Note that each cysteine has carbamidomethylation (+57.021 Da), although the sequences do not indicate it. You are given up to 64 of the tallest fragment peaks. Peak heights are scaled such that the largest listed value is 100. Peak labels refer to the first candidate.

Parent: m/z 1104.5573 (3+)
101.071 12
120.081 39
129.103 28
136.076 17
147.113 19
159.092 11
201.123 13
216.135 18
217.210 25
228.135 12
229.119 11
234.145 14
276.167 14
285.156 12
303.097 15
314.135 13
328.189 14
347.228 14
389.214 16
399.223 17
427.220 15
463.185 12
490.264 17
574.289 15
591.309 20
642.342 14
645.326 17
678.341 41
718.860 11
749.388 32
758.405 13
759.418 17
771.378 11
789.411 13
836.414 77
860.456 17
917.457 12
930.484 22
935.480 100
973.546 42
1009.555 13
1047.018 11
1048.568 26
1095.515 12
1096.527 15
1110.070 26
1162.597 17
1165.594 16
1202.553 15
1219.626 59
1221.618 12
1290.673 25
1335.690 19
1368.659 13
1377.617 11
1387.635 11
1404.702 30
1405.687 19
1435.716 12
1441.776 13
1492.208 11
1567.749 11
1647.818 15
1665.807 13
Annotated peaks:
| m/z | ion |
|---|---|
| 101.071 | Q immonium |
| 120.081 | F immonium |
| 129.103 | y1-H2O |
| 147.113 | y1 |
| 201.123 | internal DI-CO |
| 216.135 | b2 |
| 228.135 | internal LN |
| 229.119 | internal DI |
| 285.156 | internal GNI |
| 314.135 | internal PTD |
| 389.214 | y3 |
| 427.220 | internal PTDI |
| 463.185 | internal GFEE |
| 490.264 | y4 |
| 574.289 | y5-NH3 |
| 591.309 | y5 |
| 642.342 | b6 |
| 645.326 | b12-NH3 2+ |
| 678.341 | y6 |
| 749.388 | y7 |
| 789.411 | b7 |
| 836.414 | y8 |
| 860.456 | b8 |
| 917.457 | y9-H2O |
| 935.480 | y9 |
| 973.546 | b9 |
| 1047.018 | b19 2+ |
| 1048.568 | y10 |
| 1162.597 | y11 |
| 1219.626 | y12 |
| 1290.673 | y13 |
| 1404.702 | y14 |
| 1435.716 | b13 |
| 1647.818 | b15-H2O |
| 1665.807 | b15 |
Rank 1: SKPTDIFAIGFEEMVELNAGNIVSASTTNQK (0.99)
Elemental formula: C144H231N37O50S
Calculated mass: 3310.6391 Da
Error: +3.3 ppm
Bonds covered: 20 of 30
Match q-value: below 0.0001
Taxon: Homo sapiens
Observed mass: 3310.650 Da
Residues whose order the peaks leave open: S1-K2, P3-I6, G10-E13, M14-V15, E16-L17, N29-Q30

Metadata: The sample was taken from Homo sapiens. Conditions of this sample: material: brain tissue; clinical group: idiopathic Parkinson's disease. Proteins were cut into peptides with trypsin. MS/MS on Q Exactive HF, fragmentation by HCD.